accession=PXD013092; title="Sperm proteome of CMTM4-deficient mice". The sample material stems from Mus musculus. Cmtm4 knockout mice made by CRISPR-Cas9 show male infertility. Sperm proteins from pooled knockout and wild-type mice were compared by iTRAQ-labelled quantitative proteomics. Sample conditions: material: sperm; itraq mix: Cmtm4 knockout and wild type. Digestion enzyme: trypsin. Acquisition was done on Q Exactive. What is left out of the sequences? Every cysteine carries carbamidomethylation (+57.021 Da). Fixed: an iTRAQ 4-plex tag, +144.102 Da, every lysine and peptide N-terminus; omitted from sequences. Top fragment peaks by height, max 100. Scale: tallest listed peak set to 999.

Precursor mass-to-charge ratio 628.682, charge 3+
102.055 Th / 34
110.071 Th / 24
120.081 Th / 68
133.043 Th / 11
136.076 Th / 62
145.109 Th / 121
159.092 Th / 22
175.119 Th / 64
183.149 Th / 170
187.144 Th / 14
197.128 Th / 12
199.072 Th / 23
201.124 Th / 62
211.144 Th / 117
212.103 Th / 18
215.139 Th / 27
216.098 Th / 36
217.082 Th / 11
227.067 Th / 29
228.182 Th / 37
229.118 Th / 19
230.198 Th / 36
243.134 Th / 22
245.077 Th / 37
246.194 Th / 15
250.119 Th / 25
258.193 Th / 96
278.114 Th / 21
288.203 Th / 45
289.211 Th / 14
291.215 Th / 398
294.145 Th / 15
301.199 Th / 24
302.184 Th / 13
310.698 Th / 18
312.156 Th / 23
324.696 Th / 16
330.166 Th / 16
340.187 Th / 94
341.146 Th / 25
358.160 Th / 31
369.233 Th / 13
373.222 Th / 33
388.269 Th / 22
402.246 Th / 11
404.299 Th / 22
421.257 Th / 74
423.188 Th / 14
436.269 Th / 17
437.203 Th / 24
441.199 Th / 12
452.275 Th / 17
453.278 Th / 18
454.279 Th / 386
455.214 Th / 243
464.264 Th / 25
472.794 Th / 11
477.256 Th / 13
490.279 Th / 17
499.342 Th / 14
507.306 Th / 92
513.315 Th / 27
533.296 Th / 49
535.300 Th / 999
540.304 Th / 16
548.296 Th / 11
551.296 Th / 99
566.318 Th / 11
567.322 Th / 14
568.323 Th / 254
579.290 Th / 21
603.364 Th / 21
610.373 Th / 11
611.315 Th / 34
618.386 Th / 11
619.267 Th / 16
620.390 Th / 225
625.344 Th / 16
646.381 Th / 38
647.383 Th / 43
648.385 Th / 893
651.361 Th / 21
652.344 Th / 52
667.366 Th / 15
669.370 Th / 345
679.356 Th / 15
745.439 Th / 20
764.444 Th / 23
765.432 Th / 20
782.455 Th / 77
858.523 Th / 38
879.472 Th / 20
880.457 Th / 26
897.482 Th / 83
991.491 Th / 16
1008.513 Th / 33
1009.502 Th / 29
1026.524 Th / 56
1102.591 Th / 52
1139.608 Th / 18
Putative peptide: IYNIPLEDLTNYK
Certainty: 0.99
Mods: only the fixed ones
Formula: C82[13C]6H138N18[15N]2O25
Calculated mass: 1883.0284 Da
Matched peaks:
  102.06 imm E
  136.08 imm Y
  145.11 whole tag
  183.15 IP-CO internal
  187.14 LT-CO internal
  197.13 LT-H2O internal
  201.12 DL-CO internal
  211.14 IP internal
  215.14 LT internal
  216.10 TN internal
  217.08 ED-CO internal
  227.07 ED-H2O internal
  229.12 DL internal
  230.20 a1
  243.13 LE internal
  245.08 ED internal
  250.12 YN-CO internal
  258.19 b1
  278.11 YN internal
  291.22 y1
  312.16 DLT-H2O internal
  330.17 DLT internal
  340.19 PLE internal
  358.16 LED internal
  421.26 b2
  436.27 y2-H2O
  454.28 y2
  455.21 PLED internal
  507.31 a3
  535.30 b3
  551.30 y3-NH3
  568.32 y3
  620.39 a4
  648.39 b4
  651.36 y4-H2O
  652.34 y4-NH3
  669.37 y4
  745.44 b5
  764.44 y5-H2O
  765.43 y5-NH3
  782.46 y5
  858.52 b6
  879.47 y6-H2O
  880.46 y6-NH3
  897.48 y6
  1008.51 y7-H2O
  1009.50 y7-NH3
  1026.52 y7
  1102.59 b8
  1139.61 y8